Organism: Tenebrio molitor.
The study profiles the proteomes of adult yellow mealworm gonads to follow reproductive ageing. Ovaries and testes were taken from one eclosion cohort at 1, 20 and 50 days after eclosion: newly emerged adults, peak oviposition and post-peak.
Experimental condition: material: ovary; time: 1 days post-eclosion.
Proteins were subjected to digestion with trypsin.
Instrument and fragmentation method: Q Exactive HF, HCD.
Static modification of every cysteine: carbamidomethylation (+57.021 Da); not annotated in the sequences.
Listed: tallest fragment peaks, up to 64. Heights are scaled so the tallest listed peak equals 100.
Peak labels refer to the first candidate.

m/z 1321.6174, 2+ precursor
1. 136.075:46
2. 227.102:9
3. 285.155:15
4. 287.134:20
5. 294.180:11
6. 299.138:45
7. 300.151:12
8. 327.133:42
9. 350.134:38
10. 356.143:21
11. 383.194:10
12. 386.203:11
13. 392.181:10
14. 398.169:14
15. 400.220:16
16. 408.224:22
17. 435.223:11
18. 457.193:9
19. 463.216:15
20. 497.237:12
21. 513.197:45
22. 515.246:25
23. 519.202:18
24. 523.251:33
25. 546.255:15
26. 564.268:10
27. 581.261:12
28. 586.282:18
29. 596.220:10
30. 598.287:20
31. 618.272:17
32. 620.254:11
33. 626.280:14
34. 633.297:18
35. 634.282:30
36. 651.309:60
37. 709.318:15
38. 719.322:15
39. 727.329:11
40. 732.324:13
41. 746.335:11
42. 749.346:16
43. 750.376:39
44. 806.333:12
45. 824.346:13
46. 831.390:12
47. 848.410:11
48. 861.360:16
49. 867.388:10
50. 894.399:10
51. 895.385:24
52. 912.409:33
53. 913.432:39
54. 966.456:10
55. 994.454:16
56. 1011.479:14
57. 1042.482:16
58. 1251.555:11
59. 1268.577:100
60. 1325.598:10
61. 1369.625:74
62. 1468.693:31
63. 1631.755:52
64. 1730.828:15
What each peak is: 294.180 is y2 +FK, 408.224 is y3 +N, 523.251 is y4 +D, 651.309 is y5 +Q, 750.376 is y6 +V, 913.432 is y7 +Y, 1042.482 is y8 +E, 1268.577 is y10 +PE, 1369.625 is y11 +T, 1468.693 is y12 +V, 1631.755 is y13 +Y, 1730.828 is y14 +V, 327.133 is b2 +YY, 398.169 is b3 +A, 513.197 is b4 +D, 626.280 is b5 +L, 727.329 is b6 +T, 912.409 is b8 +NA, 1011.479 is b9 +V, 633.297 is y5-H2O, 634.282 is y5-NH3, 1251.555 is y10-NH3, 709.318 is b6-H2O, 824.346 is b7-NH3, 894.399 is b8-H2O, 895.385 is b8-NH3, 994.454 is b9-NH3, 299.138 is a2, 598.287 is a5, 227.102 is internal-PE, 285.155 is internal-NAV, 287.134 is internal-TNA, 350.134 is internal-YAD, 356.143 is internal-PEE, 386.203 is internal-TNAV, 392.181 is internal-EYV, 400.220 is internal-LTNA, 457.193 is internal-TPEE, 463.216 is internal-YADL, 618.272 is internal-PEEYV, 746.335 is internal-PEEYVQ, 136.075 is imm. Y
Peptide call: YYADLTNAVYVTPEEYVQDNFK
Chance of being right: 99%
Mods: none | Share of listed intensity explained: 79% | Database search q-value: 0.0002 | Measured neutral mass: 2641.220 Da